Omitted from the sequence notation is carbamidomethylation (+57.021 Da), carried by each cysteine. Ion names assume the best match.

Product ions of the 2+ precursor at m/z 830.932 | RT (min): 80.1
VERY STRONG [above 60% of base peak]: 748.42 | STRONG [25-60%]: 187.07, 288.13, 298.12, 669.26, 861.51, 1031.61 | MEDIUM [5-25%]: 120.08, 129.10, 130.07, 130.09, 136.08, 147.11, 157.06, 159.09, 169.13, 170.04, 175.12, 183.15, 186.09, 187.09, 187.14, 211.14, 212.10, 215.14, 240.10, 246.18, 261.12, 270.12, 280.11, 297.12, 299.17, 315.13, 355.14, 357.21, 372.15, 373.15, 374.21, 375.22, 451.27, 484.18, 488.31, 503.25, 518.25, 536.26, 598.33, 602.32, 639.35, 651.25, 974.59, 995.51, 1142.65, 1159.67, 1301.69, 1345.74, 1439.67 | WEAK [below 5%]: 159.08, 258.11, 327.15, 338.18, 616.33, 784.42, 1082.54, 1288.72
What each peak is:
mz,ion
147.11,y1
246.18,y2
375.22,y3
488.31,y4
748.42,y6
861.51,y7
974.59,y8
1031.61,y9
1159.67,y10
1288.72,y11
1345.74,y12
373.15,b3
129.10,y1-H2O
130.09,y1-NH3
357.21,y3-H2O
1142.65,y10-NH3
298.12,b2-H2O
355.14,b3-H2O
484.18,b4-H2O
669.26,b6-H2O
288.13,a2
159.08,int GE-CO
183.15,int LP-CO
186.09,int QG
187.07,int GE
211.14,int LP
240.10,int EQ-H2O
258.11,int EQ
261.12,int PY
297.12,int GEQ-H2O
299.17,int QGL
315.13,int GEQ
372.15,int GEQG
374.21,int LPY
503.25,int PYLE
602.32,int PYLEV
136.08,imm. Y
159.09,imm. W
Ranked matches: {"EWGEQGLLPYLEVK": "99%"}
Elemental formula: C78H117N17O23 | Theoretical neutral mass: 1659.8508 Da | Bonds covered: 11 of 13 | Neutral mass: 1659.849 Da

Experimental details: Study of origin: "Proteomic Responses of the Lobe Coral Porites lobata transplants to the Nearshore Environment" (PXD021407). The sample was obtained from Porites lobata. Recorded for this sample: material: coral fragment; extract: host S9 post-mitochondrial protein fraction, tryptic digest. Protease: trypsin. The instrument was Q Exactive, and the fragmentation method was HCD.